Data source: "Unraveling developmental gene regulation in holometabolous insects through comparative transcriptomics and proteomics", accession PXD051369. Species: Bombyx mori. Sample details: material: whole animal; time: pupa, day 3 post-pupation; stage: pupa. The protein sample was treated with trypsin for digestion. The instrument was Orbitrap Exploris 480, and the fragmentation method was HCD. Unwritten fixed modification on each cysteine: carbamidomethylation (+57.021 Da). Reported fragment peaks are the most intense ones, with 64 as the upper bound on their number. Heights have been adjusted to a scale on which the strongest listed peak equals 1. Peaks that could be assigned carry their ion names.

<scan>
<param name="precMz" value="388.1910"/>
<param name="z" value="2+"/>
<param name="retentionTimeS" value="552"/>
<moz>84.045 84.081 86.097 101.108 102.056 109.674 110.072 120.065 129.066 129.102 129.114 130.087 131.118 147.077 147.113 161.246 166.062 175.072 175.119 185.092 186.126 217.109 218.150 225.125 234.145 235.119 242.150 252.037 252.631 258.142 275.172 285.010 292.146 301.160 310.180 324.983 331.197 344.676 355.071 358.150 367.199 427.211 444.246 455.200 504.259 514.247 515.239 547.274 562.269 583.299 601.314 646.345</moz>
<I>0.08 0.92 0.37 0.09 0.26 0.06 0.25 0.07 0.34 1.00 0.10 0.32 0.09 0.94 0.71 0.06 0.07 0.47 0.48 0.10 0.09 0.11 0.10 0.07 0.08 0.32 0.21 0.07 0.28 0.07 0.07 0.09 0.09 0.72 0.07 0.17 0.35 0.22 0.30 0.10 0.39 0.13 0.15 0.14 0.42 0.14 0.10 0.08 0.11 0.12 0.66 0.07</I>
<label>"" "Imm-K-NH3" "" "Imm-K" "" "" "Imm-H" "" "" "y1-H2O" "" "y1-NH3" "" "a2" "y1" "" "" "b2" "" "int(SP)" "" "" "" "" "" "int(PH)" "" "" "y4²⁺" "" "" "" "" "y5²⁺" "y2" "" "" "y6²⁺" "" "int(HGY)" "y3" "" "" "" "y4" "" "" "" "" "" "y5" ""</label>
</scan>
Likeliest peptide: SSPHGYK
Confidence: 0.99
Molecular formula: C34H50N10O11 | Calculated monoisotopic mass: 774.3661 Da | Precursor error: +1.8 ppm | Explained intensity: 62% | Backbone bonds with an ion: 6 of 6 | Observed mass: 774.367 Da